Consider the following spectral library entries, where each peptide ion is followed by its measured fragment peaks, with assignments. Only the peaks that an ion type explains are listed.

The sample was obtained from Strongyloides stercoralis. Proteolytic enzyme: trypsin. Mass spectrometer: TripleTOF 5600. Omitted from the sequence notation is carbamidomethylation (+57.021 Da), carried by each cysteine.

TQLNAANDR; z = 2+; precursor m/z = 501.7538
175.116,0.06 (y1)
186.085,0.02 (int. NA)
212.098,0.04 (b2-18)
230.115,0.56 (b2)
257.123,0.02 (int. NAA)
299.170,0.02 (int. LNA)
343.197,0.09 (b3)
387.167,0.06 (y3-17)
404.185,0.04 (y3)
475.223,0.26 (y4)
511.250,0.03 (b5-17)
528.273,0.06 (b5)
546.258,0.16 (y5)
643.290,0.05 (y6-17)
660.305,0.72 (y6)
696.321,0.02 (b7-17)
755.370,0.02 (y7-18)
756.363,0.11 (y7-17)
773.401,1.00 (y7)
883.446,0.06 (y8-18)
884.426,0.08 (y8-17)
901.430,0.02 (y8)
Assignment confidence: very strong, 99%

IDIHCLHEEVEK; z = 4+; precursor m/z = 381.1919
102.054,0.05 (E immonium)
110.069,0.21 (H immonium)
129.102,0.15 (y1-18)
130.086,0.10 (y1-17)
147.112,0.12 (y1)
201.125,0.43 (a2)
229.119,0.09 (b2)
240.134,0.05 (b4^2)
251.151,0.07 (int. IH)
258.145,0.15 (y2-18)
259.092,0.05 (int. EE)
267.108,0.04 (int. HE)
276.155,0.09 (y2)
298.100,0.11 (int. HC)
366.177,0.11 (int. DIH)
375.226,0.07 (y3)
385.694,0.04 (y6^2)
411.180,0.11 (int. IHC)
504.269,0.07 (y4)
526.208,0.05 (int. DIHC)
548.246,0.07 (int. HCLH)
633.306,0.17 (y5)
770.354,0.05 (y6)
883.455,0.05 (y7)
1043.489,0.06 (y8)
1147.512,0.05 (b9)
1180.549,0.19 (y9)
1293.632,0.15 (y10)
1390.635,0.06 (y11-18)
1408.666,1.00 (y11)
Assignment confidence: very strong, 99%

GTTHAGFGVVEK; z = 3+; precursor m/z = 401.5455
110.072,0.08 (H immonium)
120.082,0.15 (F immonium)
129.102,0.31 (y1-18)
130.086,0.12 (y1-17)
131.082,0.11 (a2)
147.113,0.23 (y1)
157.097,0.07 (int. GV)
159.078,0.08 (b2)
258.143,0.31 (y2-18)
276.158,0.37 (y2)
375.226,1.00 (y3)
397.189,0.12 (b4)
403.232,0.19 (int. FGVV)
468.217,0.10 (b5)
472.261,0.09 (y9^2)
474.288,0.13 (y4)
522.767,0.13 (y10^2)
525.236,0.11 (b6)
531.312,0.53 (y5)
644.320,0.22 (a7)
672.319,0.10 (b7)
678.385,0.07 (y6)
701.338,0.07 (a8)
711.317,0.19 (b8-18)
729.323,0.42 (b8)
735.402,0.17 (y7)
806.451,0.29 (y8)
828.394,0.08 (b9)
1044.565,0.59 (y10)
Assignment confidence: very strong, 99%

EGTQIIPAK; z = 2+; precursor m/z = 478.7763
218.151,0.09 (y2)
269.128,0.08 (int. GTQ-18)
287.135,0.10 (int. GTQ)
315.208,1.00 (y3)
398.176,0.19 (b4-18)
428.281,0.29 (y4)
470.257,0.07 (precursor-17^2)
511.250,0.32 (b5-18)
529.265,0.14 (b5)
541.369,0.23 (y5)
642.355,0.11 (b6)
652.396,0.12 (y6-17)
669.442,0.17 (y6)
Assignment confidence: very strong, 99%

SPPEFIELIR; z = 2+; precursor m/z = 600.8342
120.081,0.12 (F immonium)
157.095,0.15 (a2)
175.121,0.06 (y1)
185.090,0.08 (b2)
282.147,0.06 (b3)
288.205,0.08 (y2)
401.288,0.06 (y3)
530.333,0.06 (y4)
643.423,0.11 (y5)
790.492,0.13 (y6)
919.508,0.06 (y7)
1016.575,1.00 (y8)
1113.640,0.19 (y9)
Assignment confidence: very strong, 99%